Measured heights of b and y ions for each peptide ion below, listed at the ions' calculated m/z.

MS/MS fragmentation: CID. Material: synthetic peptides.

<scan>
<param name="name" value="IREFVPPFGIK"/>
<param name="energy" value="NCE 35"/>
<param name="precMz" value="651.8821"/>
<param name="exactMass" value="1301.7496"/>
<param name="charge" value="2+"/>
<mz>260.197 270.192 317.218 371.716 399.235 420.242 464.287 493.777 517.289 522.287 546.303 561.340 578.829 595.340 645.372 658.392 742.425 757.461 839.477 904.529 986.546 1033.572 1043.567 1156.651</mz>
<I>3.0 7.0 10.0 6.0 14.0 4.0 6.0 7.0 13.0 30.0 12.0 15.0 10.0 9.0 100.0 47.0 10.0 5.0 2.0 7.0 23.0 16.0 41.0 42.0</I>
<annotation>"y2" "b2" "y3" "b6++" "b3" "b7++" "y4" "b8++" "y9++" "b9++" "b4" "y5" "b10++" "y10++" "b5" "y6" "b6" "y7" "b7" "y8" "b8" "y9" "b9" "b10"</annotation>
</scan>

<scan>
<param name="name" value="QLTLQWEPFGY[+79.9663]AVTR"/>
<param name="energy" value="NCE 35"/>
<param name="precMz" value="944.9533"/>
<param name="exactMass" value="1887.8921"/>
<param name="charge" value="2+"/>
<mz>276.167 343.198 375.235 446.272 456.282 495.726 560.247 584.340 653.287 689.302 717.316 746.323 770.420 773.858 824.382 880.924 893.392 899.462 990.444 996.515 1119.487 1143.583 1305.566 1433.625 1443.634 1546.709 1613.740 1647.757 1714.788</mz>
<I>1.0 3.0 3.0 4.0 2.0 4.0 1.0 4.0 1.0 4.0 11.0 9.0 6.0 8.0 8.0 5.0 6.0 13.0 100.0 1.0 28.0 3.0 43.0 2.0 2.0 4.0 1.0 3.0 1.0</I>
<annotation>"y2" "b3" "y3" "y4" "b4" "y8++" "y9++" "b5" "y10++" "y5" "y11++" "y6" "b6" "y12++" "y13++" "y14++" "y7" "b7" "y8" "b8" "y9" "b9" "y10" "y11" "b11" "y12" "b13" "y13" "b14"</annotation>
</scan>

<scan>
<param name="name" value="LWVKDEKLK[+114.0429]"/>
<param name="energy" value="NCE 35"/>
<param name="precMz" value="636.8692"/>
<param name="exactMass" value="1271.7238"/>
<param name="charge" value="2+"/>
<mz>261.156 300.171 321.684 373.706 374.240 399.239 437.753 487.287 502.335 506.795 527.334 580.327 631.377 642.361 746.404 771.404 874.499 899.499 973.568 1012.583</mz>
<I>43.0 100.0 3.0 1.0 27.0 24.0 19.0 82.0 23.0 3.0 6.0 97.0 12.0 9.0 99.0 13.0 100.0 15.0 88.0 32.0</I>
<annotation>"y1" "b2" "b5++" "y5++" "y2" "b3" "y6++" "y7++" "y3" "b8++" "b4" "y8++" "y4" "b5" "y5" "b6" "y6" "b7" "y7" "b8"</annotation>
</scan>

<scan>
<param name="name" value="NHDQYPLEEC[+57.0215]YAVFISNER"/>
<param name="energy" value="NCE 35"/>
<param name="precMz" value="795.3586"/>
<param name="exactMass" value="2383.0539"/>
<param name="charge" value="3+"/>
<mz>304.162 383.198 418.204 432.732 434.701 468.251 495.195 499.222 505.237 549.783 563.744 618.321 629.798 643.759 658.258 694.319 725.291 755.311 758.840 760.809 765.389 810.343 863.909 864.457 868.395 883.878 935.495 940.420 983.936 997.437 1009.470 1040.957 1066.983 1098.558 1105.478 1126.480 1135.513 1258.589 1286.511 1387.631 1449.574</mz>
<I>6.0 2.0 43.0 1.0 1.0 1.0 2.0 1.0 62.0 3.0 3.0 38.0 7.0 9.0 9.0 4.0 18.0 3.0 5.0 60.0 73.0 31.0 6.0 28.0 4.0 77.0 16.0 100.0 100.0 5.0 1.0 15.0 1.0 6.0 10.0 2.0 1.0 2.0 2.0 1.0 1.0</I>
<annotation>"y2" "y6++" "y3" "y7++" "b7++" "y8++" "b4" "b8++" "y4" "y9++" "b9++" "y5" "y10++" "b10++" "b5" "y11++" "b11++" "b6" "y12++" "b12++" "y6" "b13++" "y14++" "y7" "b7" "b14++" "y8" "b15++" "b16++" "b8" "y16++" "b17++" "y17++" "y9" "b18++" "b9" "y18++" "y10" "b10" "y11" "b11"</annotation>
</scan>

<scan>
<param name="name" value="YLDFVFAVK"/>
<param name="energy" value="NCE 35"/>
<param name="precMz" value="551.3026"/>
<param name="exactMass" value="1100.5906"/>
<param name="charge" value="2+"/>
<mz>246.181 277.155 317.218 392.182 413.229 464.287 539.250 563.355 638.318 710.424 785.387 825.451 856.424 938.535 955.492</mz>
<I>2.0 22.0 2.0 8.0 1.0 10.0 7.0 7.0 6.0 14.0 2.0 100.0 2.0 4.0 4.0</I>
<annotation>"y2" "b2" "y3" "b3" "y7++" "y4" "b4" "y5" "b5" "y6" "b6" "y7" "b7" "y8" "b8"</annotation>
</scan>

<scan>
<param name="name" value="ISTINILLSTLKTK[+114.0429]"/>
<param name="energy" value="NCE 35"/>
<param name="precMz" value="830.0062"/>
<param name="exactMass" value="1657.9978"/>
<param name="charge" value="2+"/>
<mz>261.156 302.171 362.203 415.255 452.777 490.298 509.319 529.298 565.861 603.382 622.882 642.382 649.408 679.424 699.932 704.430 729.948 755.466 773.464 791.462 868.550 904.546 955.582 1017.630 1056.630 1130.714 1169.714 1244.757 1297.809 1357.841 1398.857</mz>
<I>19.0 1.0 39.0 3.0 2.0 39.0 3.0 12.0 2.0 30.0 7.0 16.0 6.0 4.0 74.0 40.0 12.0 20.0 88.0 100.0 14.0 62.0 7.0 74.0 15.0 16.0 36.0 22.0 7.0 2.0 16.0</I>
<annotation>"y1" "b3" "y2" "b4" "y7++" "y3" "y8++" "b5" "y9++" "y4" "y10++" "b6" "b12++" "y11++" "b13++" "y5" "y12++" "b7" "y13++" "y6" "b8" "y7" "b9" "y8" "b10" "y9" "b11" "y10" "b12" "y11" "b13"</annotation>
</scan>

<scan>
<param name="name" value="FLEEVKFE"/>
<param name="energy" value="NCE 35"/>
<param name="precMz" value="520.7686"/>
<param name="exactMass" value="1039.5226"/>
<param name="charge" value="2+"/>
<mz>261.160 295.129 373.708 390.202 423.224 447.242 618.313 651.335 746.408 780.377 893.461</mz>
<I>32.0 11.0 2.0 10.0 15.0 9.0 11.0 25.0 4.0 100.0 12.0</I>
<annotation>"b2" "y2" "b6++" "b3" "y3" "b7++" "b5" "y5" "b6" "y6" "y7"</annotation>
</scan>

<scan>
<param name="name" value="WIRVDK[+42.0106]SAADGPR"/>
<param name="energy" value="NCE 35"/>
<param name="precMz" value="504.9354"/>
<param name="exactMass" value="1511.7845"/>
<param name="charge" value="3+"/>
<mz>175.119 258.132 272.172 293.651 300.171 329.193 335.687 337.167 420.740 422.220 444.220 456.272 464.256 479.733 499.775 515.257 529.267 535.293 555.340 586.294 592.807 607.318 621.317 663.860 670.367 673.326 840.473 843.432 927.505 998.542</mz>
<I>2.0 5.0 15.0 6.0 6.0 52.0 2.0 4.0 36.0 7.0 62.0 8.0 30.0 2.0 4.0 100.0 1.0 36.0 2.0 38.0 25.0 35.0 5.0 15.0 9.0 28.0 7.0 2.0 5.0 3.0</I>
<annotation>"y1" "y5++" "y2" "y6++" "b2" "y3" "b5++" "y7++" "b6++" "y8++" "y4" "b3" "b7++" "y9++" "b8++" "y5" "y10++" "b9++" "b4" "y6" "b10++" "y11++" "b11++" "y12++" "b5" "y7" "b6" "y8" "b7" "b8"</annotation>
</scan>

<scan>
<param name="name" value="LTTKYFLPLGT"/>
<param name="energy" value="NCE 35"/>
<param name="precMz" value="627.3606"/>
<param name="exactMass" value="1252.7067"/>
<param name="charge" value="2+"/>
<mz>215.139 387.224 444.282 469.771 482.779 500.308 520.295 539.321 567.832 570.819 607.345 647.376 754.413 810.440 867.497 938.535 964.550 1039.582 1077.634 1134.656 1140.630</mz>
<I>2.2 56.7 3.3 8.9 11.1 31.1 7.8 28.9 88.9 23.3 15.6 2.2 36.7 4.4 100.0 2.2 2.2 8.9 13.3 6.7 2.2</I>
<annotation>"b2" "y4" "b4" "y8++" "b8++" "y5" "y9++" "b9++" "b10++" "y10++" "b5" "y6" "b6" "y7" "b7" "y8" "b8" "y9" "b9" "b10" "y10"</annotation>
</scan>

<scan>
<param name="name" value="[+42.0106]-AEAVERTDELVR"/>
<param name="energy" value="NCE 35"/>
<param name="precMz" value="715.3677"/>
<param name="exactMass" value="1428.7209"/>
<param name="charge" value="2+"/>
<mz>243.098 274.187 314.135 387.271 413.203 444.749 509.270 516.314 542.246 558.804 594.323 631.341 658.844 698.347 732.389 799.394 914.421 1043.464 1156.548 1255.616</mz>
<I>10.0 2.0 16.0 23.0 6.0 33.0 2.0 89.0 1.0 3.0 74.0 10.0 2.0 8.0 16.0 2.0 100.0 36.0 21.0 24.0</I>
<annotation>"b2" "y2" "b3" "y3" "b4" "y7++" "y8++" "y4" "b5" "y9++" "y10++" "y5" "y11++" "b6" "y6" "b7" "b8" "b9" "b10" "b11"</annotation>
</scan>

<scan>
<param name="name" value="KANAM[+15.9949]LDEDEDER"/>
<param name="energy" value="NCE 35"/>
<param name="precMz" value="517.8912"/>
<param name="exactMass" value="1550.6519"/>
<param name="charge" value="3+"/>
<mz>175.119 200.139 266.631 274.619 304.162 314.182 323.173 332.133 380.687 385.219 396.654 419.188 445.208 454.167 502.721 510.709 532.255 548.231 567.243 584.227 619.746 624.756 645.339 663.258 676.767 689.277 712.286 760.366 792.301 889.408 907.328 1004.435 1020.412</mz>
<I>6.0 2.0 8.0 2.0 24.0 12.0 11.0 12.0 100.0 9.0 17.0 46.0 65.0 32.0 91.0 11.0 39.0 51.0 36.0 11.0 12.0 22.0 49.0 90.0 18.0 12.0 33.0 23.0 58.0 11.0 11.0 1.0 1.0</I>
<annotation>"y1" "b2" "b5++" "y4++" "y2" "b3" "b6++" "y5++" "b7++" "b4" "y6++" "y3" "b8++" "y7++" "b9++" "y8++" "b5" "y4" "b10++" "y9++" "y10++" "b11++" "b6" "y5" "y11++" "b12++" "y12++" "b7" "y6" "b8" "y7" "b9" "y8"</annotation>
</scan>